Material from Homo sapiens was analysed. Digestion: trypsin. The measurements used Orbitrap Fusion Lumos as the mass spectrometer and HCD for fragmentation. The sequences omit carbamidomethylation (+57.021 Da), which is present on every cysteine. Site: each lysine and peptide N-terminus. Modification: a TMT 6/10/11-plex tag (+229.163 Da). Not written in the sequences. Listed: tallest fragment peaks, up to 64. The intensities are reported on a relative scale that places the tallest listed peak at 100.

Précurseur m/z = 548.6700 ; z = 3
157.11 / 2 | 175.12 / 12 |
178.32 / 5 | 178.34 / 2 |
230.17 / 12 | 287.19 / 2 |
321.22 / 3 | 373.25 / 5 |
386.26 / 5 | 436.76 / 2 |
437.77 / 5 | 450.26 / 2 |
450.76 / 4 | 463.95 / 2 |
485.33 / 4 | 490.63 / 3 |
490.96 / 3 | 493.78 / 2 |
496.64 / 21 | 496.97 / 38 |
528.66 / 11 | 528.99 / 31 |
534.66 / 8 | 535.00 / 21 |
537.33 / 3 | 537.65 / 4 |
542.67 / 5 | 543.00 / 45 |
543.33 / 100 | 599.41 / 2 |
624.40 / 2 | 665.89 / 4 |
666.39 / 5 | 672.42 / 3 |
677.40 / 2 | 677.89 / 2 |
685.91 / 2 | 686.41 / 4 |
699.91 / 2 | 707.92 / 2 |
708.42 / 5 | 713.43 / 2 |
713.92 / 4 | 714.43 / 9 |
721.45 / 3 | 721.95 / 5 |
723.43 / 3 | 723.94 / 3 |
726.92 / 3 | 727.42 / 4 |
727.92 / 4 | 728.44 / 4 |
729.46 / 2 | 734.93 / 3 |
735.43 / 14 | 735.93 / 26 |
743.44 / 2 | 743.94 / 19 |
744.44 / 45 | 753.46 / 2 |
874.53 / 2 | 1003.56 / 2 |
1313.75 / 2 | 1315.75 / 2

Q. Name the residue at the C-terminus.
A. Arginine, i.e. R.

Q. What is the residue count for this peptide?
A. Length: 10 residues.

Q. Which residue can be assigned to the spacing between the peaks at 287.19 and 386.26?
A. It works out to 99.07, which fits valine (V) (residue mass 99.07).

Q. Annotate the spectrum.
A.
  175.12 y1+
  373.25 y4++
  874.53 y5+
  437.77 y5++
  1003.56 y6+
  287.19 b1+
  386.26 b2+
  485.33 b3+
  321.22 b4++
  450.26 b6++
  685.91 b8++
  157.11 y1-H2O+
  493.78 y6-NH3++
  624.40 b4-NH3+
  753.46 b5-NH3+
  677.40 b8-NH3++
  726.92 b9-NH3++
  542.67 parent-H2O+++
  543.00 parent-NH3+++
  230.17 tag ion
  727.42 b9-NH3++ isotope
  727.92 b9-NH3++ 2nd isotope

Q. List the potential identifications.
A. GVVREENKVR (prob. 99%)

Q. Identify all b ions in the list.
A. b1, b2, b3, b4, b6 and b8.

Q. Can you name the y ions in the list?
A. y1, y4, y5 and y6.

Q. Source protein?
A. Mitotic interactor and substrate of PLK1 (MISP, Q8IVT2), residues 253 to 262.